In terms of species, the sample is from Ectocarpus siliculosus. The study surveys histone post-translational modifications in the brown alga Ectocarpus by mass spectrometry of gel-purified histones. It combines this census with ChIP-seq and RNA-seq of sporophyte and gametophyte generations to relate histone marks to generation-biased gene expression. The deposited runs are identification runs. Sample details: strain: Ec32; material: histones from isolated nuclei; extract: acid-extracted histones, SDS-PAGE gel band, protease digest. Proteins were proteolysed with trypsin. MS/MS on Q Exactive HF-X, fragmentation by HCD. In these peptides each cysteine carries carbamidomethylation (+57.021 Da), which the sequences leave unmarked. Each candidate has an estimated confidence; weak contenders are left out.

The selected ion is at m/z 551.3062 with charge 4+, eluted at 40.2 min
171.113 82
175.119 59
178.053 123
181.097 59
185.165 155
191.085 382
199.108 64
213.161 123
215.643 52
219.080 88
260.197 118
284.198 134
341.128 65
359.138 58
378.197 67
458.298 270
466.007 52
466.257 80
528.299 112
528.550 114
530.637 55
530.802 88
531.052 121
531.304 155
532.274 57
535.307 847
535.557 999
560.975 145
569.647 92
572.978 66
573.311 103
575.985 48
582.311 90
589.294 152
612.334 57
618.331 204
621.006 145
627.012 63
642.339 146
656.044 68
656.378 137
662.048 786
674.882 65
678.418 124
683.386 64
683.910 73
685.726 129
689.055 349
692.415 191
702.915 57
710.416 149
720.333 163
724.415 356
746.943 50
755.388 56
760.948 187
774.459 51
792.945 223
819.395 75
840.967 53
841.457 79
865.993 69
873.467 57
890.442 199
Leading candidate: M[Oxidation]APRPTQLLRPAVHCPTIK, probability 0.99
Elemental formula: C96H164N30O25S2
Calculated monoisotopic mass: 2201.1925 Da
Precursor error: +1.4 ppm
Matched intensity: 51%
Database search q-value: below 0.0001
From protein: 60S ribosomal protein L13 (Esi_0084_0036, D7G7K6)
Protein's organism: Ectocarpus siliculosus
Measured neutral mass: 2201.196 Da
Order taken from the database: P3-R4, P5-Q7, L8-A12, P16-T17, I18-K19
Marked peaks:
191.085 a_2
219.080 b_2
260.197 y_2
341.128 internal-CPT-18
359.138 internal-CPT
378.197 y_6^2
458.298 y_4
535.307 parent-64^4
535.557 parent-64^4 iso1
582.311 b_15^3
618.331 y_5
662.048 y_17^3
674.882 b_12^2
685.726 y_18^3
702.915 y_12^2
724.415 b_13^2
755.388 y_6
792.945 b_14^2
865.993 y_15^2